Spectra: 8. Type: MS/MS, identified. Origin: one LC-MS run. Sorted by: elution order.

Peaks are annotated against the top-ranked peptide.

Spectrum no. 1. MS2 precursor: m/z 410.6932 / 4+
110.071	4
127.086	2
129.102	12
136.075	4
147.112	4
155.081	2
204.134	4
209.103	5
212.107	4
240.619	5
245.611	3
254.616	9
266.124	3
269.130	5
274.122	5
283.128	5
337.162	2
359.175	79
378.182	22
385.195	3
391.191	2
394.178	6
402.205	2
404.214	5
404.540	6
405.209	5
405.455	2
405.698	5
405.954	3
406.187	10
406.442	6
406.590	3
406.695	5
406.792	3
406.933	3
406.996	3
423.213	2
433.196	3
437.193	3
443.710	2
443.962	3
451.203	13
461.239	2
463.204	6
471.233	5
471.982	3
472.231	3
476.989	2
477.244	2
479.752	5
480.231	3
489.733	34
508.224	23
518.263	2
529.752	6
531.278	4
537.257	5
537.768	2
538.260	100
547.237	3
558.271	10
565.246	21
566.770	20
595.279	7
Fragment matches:
ion	m/z
imm H	110.071
internal-GP-28	127.086
y1-18	129.102
y1	147.112
internal-GP	155.081
y2	204.134
b2	209.103
b7-18(2+)	245.611
b7(2+)	254.616
b3	266.124
b8-18(2+)	274.122
b8(2+)	283.128
b4	337.162
y10(3+)	359.175
y11(3+)	378.182
precursor-18(4+)	406.187
precursor-18(4+) isotope	406.442
precursor-18(4+) 2nd isotope	406.695
b6-18	433.196
b6	451.203
y4	477.244
a7	480.231
y9(2+)	489.733
b7	508.224
y10(2+)	538.260
b8-18	547.237
b8	565.246
y11(2+)	566.770
y12(2+)	595.279
Peptide: AHGAGGGGPGRAGC(cam)C(cam)LGK
Estimated confidence: near certain, 99%
Other possibilities: none in contention
Theoretical neutral mass: 1638.7467 Da
Order not shown by the fragments: A1-H2, G10-C14, C15-L16

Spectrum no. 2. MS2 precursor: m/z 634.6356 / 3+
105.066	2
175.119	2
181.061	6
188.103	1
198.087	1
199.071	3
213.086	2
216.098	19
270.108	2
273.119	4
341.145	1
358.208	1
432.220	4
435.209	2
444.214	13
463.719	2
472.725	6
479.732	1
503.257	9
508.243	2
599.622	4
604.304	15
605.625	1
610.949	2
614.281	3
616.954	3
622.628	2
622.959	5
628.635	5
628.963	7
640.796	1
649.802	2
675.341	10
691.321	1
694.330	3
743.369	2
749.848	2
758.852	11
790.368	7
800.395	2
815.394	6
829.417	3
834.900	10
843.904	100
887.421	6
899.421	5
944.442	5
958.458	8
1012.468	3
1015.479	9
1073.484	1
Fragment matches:
ion	m/z
y1	175.119
a2	188.103
b2-18	198.087
b2-17	199.071
internal-PD	213.086
b2	216.098
internal-GPD	270.108
b3	273.119
internal-GPDA	341.145
y3	432.220
y8-18(2+)	435.209
y8(2+)	444.214
y9-18(2+)	463.719
y9(2+)	472.725
b9(2+)	479.732
y4	503.257
b10(2+)	508.243
y5	604.304
y17(3+)	605.625
b12(2+)	614.281
precursor-18(3+)	628.635
precursor-17(3+)	628.963
b13-18(2+)	640.796
b13(2+)	649.802
y6	675.341
b14-18(2+)	691.321
y13(2+)	694.330
y14-18(2+)	749.848
y14(2+)	758.852
y7	790.368
y15(2+)	815.394
b8	829.417
y16-18(2+)	834.900
y16(2+)	843.904
y8	887.421
y17-17(2+)	899.421
y9	944.442
b9	958.458
b10	1015.479
y10	1073.484
Peptide: SQGLERGTEGPDATAQER
Estimated confidence: near certain, 99%
Other possibilities: none in contention
Theoretical neutral mass: 1900.8875 Da
Order not shown by the fragments: R6-T8, Q16-E17

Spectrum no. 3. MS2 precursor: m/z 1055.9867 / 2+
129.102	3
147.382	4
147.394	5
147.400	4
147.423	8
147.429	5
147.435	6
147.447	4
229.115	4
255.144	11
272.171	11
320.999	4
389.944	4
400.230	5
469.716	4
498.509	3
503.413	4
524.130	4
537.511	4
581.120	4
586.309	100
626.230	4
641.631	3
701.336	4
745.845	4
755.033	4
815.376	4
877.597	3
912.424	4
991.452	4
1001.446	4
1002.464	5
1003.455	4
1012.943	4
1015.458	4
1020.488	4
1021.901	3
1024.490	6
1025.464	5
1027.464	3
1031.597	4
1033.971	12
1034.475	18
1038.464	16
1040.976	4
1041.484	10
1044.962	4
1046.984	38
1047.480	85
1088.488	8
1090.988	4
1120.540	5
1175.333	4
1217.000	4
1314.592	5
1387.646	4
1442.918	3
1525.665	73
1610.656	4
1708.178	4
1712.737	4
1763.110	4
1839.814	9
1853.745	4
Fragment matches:
ion	m/z
y2-17	255.144
y2	272.171
y3	400.230
y4	586.309
y5	701.336
y6	815.376
precursor-18(2+)	1046.984
precursor-17(2+)	1047.480
y8	1088.488
y10-17	1314.592
b14	1525.665
b16	1839.814
Peptide: LSSGGTNYSRSWNDWQPR
Estimated confidence: very likely, 90%
Other possibilities: none in contention
Theoretical neutral mass: 2109.9617 Da
Order not shown by the fragments: L1-R10, S11-W12, P17-R18

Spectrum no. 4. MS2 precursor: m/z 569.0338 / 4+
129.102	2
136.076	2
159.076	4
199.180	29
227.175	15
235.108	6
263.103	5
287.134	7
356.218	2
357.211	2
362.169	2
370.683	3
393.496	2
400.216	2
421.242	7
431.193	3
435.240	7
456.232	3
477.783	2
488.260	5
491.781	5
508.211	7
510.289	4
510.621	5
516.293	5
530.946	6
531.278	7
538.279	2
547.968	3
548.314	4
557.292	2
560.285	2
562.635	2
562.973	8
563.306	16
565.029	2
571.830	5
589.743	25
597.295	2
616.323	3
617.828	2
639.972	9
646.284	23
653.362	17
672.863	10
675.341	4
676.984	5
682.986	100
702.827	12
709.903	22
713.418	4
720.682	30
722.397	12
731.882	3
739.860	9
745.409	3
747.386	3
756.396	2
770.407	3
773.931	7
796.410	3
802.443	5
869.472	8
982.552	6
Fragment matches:
ion	m/z
imm Y	136.076
a2	199.180
b2	227.175
internal-DF-28	235.108
internal-DF	263.103
b3	356.218
y6-17(2+)	362.169
y6(2+)	370.683
y9(3+)	393.496
y10(3+)	431.193
b7(2+)	435.240
y4	456.232
b8(2+)	491.781
y8(2+)	508.211
y9(2+)	589.743
y15(3+)	639.972
y10(2+)	646.284
y16(3+)	682.986
y11(2+)	702.827
y17(3+)	720.682
b6	770.407
b7	869.472
b8	982.552
Peptide: LLEEREVLLYC(cam)DFHGHSR
Estimated confidence: near certain, 99%
Other possibilities: none in contention
Theoretical neutral mass: 2272.1059 Da
Order not shown by the fragments: E4-E6, C11-D12, F13-H14, G15-R18

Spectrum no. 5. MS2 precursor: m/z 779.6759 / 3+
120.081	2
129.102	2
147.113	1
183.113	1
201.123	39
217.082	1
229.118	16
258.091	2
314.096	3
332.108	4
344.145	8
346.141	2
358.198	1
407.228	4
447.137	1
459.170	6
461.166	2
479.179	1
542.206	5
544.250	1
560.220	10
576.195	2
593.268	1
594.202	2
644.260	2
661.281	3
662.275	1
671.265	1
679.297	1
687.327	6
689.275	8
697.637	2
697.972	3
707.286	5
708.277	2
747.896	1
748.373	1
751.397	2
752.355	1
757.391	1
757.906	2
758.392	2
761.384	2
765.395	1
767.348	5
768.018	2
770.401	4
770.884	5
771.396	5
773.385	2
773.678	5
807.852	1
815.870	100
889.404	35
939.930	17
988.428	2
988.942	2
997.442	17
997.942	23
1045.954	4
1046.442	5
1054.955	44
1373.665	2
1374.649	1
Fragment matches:
ion	m/z
imm F	120.081
y1-18	129.102
y1	147.113
a2	201.123
internal-DT	217.082
b2	229.118
internal-PC(cam)	258.091
internal-DDT-18	314.096
internal-DDT	332.108
b3	344.145
y3	407.228
b4	459.170
internal-DDTF	479.179
b5-18	542.206
b5	560.220
a6	679.297
y10(2+)	687.327
b6-18	689.275
b6	707.286
y11(2+)	767.348
precursor-18(3+)	773.678
y12(2+)	815.870
y13(2+)	889.404
y14(2+)	939.930
y15-18(2+)	988.428
y15(2+)	997.442
y15(2+) isotope	997.942
y16-18(2+)	1045.954
y16-17(2+)	1046.442
y16(2+)	1054.955
Peptide: DLDDTFPC(cam)PVC(cam)RFC(cam)FPYK
Estimated confidence: near certain, 99%
Other possibilities: none in contention
Theoretical neutral mass: 2336.0064 Da
Order not shown by the fragments: D1-L2, P9-F15, P16-Y17

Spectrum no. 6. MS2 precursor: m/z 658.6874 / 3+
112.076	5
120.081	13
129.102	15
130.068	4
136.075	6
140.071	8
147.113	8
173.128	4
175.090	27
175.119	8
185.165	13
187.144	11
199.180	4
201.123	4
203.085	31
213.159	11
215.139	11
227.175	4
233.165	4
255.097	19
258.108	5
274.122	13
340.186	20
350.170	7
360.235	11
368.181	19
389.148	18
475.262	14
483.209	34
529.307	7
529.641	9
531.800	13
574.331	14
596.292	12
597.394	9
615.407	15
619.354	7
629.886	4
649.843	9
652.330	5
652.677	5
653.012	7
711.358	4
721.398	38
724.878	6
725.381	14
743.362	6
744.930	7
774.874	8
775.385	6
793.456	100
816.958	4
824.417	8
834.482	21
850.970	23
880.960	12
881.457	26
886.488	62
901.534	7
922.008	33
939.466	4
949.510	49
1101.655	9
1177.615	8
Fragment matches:
ion	m/z
imm F	120.081
a2	175.090
y1	175.119
b2	203.085
internal-AAD	258.108
b3	274.122
b4	389.148
y5	619.354
y11(2+)	629.886
precursor-18(3+)	652.677
precursor-17(3+)	653.012
y13(2+)	744.930
y14(2+)	793.456
y15(2+)	850.970
y16(2+)	886.488
y17(2+)	922.008
Peptide: MAADPTELRLGSLPVFTR
Estimated confidence: very likely, 90%
Other possibilities: none in contention
Theoretical neutral mass: 1973.0404 Da
Order not shown by the fragments: T6-E7, L8-L13, P14-T17

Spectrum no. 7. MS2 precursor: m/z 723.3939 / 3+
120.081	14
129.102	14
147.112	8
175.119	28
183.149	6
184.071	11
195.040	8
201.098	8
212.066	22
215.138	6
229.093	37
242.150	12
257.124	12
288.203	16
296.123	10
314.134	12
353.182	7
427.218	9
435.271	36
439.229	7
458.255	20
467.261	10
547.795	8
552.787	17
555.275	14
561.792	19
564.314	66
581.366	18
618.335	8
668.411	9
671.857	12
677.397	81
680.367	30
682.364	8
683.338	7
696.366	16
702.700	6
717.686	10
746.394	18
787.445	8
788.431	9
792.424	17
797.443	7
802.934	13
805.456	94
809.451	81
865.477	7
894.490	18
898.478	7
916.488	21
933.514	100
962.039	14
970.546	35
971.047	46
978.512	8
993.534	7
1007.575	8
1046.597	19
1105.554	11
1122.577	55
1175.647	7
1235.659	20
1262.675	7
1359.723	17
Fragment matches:
ion	m/z
imm F	120.081
y1	175.119
a2	201.098
b2-17	212.066
b2	229.093
internal-IQ	242.150
internal-QQ	257.124
y2	288.203
internal-PSE-18	296.123
internal-PSE	314.134
internal-EIPS	427.218
y3	435.271
b4	439.229
y7-18(2+)	458.255
y7(2+)	467.261
b10-18(2+)	552.787
internal-PSEIQ	555.275
b10(2+)	561.792
y4	564.314
internal-PIKEI	581.366
b11(2+)	618.335
y11-17(2+)	671.857
y5	677.397
y11(2+)	680.367
b12(2+)	682.364
internal-PSEIQQ	683.338
b6	696.366
b13(2+)	746.394
y6-18	787.445
y6-17	788.431
b7-17	792.424
b14(2+)	802.934
y6	805.456
b7	809.451
y14(2+)	865.477
y7-17	916.488
y7	933.514
y16-17(2+)	962.039
y16(2+)	970.546
y16(2+) isotope	971.047
b9	993.534
y8	1046.597
b10-17	1105.554
b10	1122.577
y9	1175.647
b11	1235.659
y10	1262.675
y11	1359.723
Peptide: NNPIKEIPSEIQQLEFLR
Estimated confidence: near certain, 99%
Other possibilities: none in contention
Theoretical neutral mass: 2167.1637 Da
Order not shown by the fragments: P3-I4, K5-E6

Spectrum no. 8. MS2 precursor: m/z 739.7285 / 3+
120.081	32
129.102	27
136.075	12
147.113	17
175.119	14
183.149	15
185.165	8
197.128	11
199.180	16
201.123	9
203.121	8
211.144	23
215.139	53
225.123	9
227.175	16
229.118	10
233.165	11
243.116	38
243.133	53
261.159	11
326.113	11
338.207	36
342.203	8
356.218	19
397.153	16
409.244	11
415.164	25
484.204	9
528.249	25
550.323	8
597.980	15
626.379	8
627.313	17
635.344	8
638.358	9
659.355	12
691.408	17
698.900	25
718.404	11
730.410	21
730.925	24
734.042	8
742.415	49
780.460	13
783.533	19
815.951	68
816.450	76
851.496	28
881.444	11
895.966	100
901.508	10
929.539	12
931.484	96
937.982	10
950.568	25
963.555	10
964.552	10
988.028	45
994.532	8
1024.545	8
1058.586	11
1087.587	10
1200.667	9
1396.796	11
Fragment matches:
ion	m/z
imm F	120.081
y1-18	129.102
y1	147.113
internal-PV	197.128
internal-LL-28	199.180
internal-DL-28	201.123
a2	215.139
b2-18	225.123
internal-LL	227.175
internal-DL	229.118
b2	243.133
b3-18	338.207
internal-DLL	342.203
b3	356.218
b4-18	409.244
y11(2+)	698.900
y12(2+)	742.415
y13(2+)	815.951
y13(2+) isotope	816.450
y14(2+)	895.966
y7	901.508
y15(2+)	931.484
y16(2+)	988.028
y8	1087.587
y9	1200.667
y11	1396.796
Peptide: ELLAC(cam)FSPVLWDLLQREK
Estimated confidence: near certain, 99%
Other possibilities: none in contention
Theoretical neutral mass: 2216.1664 Da
Order not shown by the fragments: E1-L2, P8-V9, D12-E17

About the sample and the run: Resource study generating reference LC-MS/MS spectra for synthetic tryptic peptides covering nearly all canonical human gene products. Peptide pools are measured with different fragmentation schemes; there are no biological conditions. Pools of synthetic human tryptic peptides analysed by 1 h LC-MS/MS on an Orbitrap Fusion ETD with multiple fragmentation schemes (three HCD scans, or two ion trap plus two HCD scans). Sample conditions: run type: standard. Method used for fragmentation: HCD. The peptides are synthetic standards.